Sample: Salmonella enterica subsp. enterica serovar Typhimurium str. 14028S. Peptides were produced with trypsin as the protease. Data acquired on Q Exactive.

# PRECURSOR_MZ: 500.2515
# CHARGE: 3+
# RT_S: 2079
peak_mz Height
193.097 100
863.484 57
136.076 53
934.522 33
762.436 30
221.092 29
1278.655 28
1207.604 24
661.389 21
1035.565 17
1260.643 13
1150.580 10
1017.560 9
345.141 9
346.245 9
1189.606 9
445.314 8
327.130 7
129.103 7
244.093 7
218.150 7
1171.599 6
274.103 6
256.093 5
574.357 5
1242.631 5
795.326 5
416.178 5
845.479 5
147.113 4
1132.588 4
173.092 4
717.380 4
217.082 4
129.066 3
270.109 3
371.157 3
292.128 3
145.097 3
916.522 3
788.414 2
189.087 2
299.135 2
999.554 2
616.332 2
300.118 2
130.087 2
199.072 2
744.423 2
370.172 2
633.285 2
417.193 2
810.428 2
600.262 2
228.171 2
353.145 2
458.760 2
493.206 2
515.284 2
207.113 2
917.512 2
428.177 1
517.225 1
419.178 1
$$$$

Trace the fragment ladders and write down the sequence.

The precursor ion (m/z 500.2515, charge 3+) has a neutral mass of 1497.733 Da.

y ions read from the C-terminal end; the starting point is water plus a proton (19.018):
y1 147.113: +128.095 = K
y2 218.150: +71.037 = A
y3 346.245: +128.095 = K
y4 445.314: +99.069 = V
y5 574.357: +129.043 = E
y6 661.389: +87.032 = S
y7 762.436: +101.047 = T
y8 863.484: +101.048 = T
y9 934.522: +71.038 = A
y10 1035.565: +101.043 = T
y 1278.655: +243.090 = maybe D + Q, or E + N, or G + W; order not shown
Subtracting the last y ion from MH+: 220.08 = maybe G + Y; order not shown

b ions: N-terminus first, starting mass one proton (1.007):
b2 221.092: +220.085 = maybe G + Y; order not shown
b3 292.128: +71.036 = A

Given the precursor mass, the b ion at 292.128 and the y ion at 1035.565 break bonds that are 172.05 apart: maybe D + G; order not shown

These steps get as far as <gap 220.085>A<gap 172.05>TATTSEVKAK, leaving the gaps open.

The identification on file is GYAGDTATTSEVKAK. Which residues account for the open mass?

- GY: calculated 220.085, observed 220.085
- GD: calculated 172.048, observed 172.05
Total: 1497.731 Da calculated, 1497.733 Da from the precursor.

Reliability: firm
What each peak is: 193.097 -> a2 | 863.484 -> y8 | 136.076 -> imm(Y) | 934.522 -> y9 | 762.436 -> y7 | 221.092 -> b2 | 1278.655 -> y13 | 661.389 -> y6 | 1035.565 -> y10 | 1260.643 -> y13-H2O | 1017.560 -> y10-H2O | 345.141 -> internal AGDT | 346.245 -> y3 | 1189.606 -> y12-H2O | 445.314 -> y4 | 129.103 -> y1-H2O | 244.093 -> internal AGD | 218.150 -> y2 | 274.103 -> internal GDT | 256.093 -> internal GDT-H2O | 574.357 -> y5 | 845.479 -> y8-H2O | 147.113 -> y1 | 1132.588 -> y11-H2O | 173.092 -> internal TA | 217.082 -> internal DT | 129.066 -> internal AG | 292.128 -> b3 | 145.097 -> internal TA-CO | 189.087 -> internal TS | 130.087 -> y1-NH3 | 199.072 -> internal DT-H2O | 744.423 -> y7-H2O | 228.171 -> internal VK | 458.760 -> y9-H2O++ | 419.178 -> internal TTSE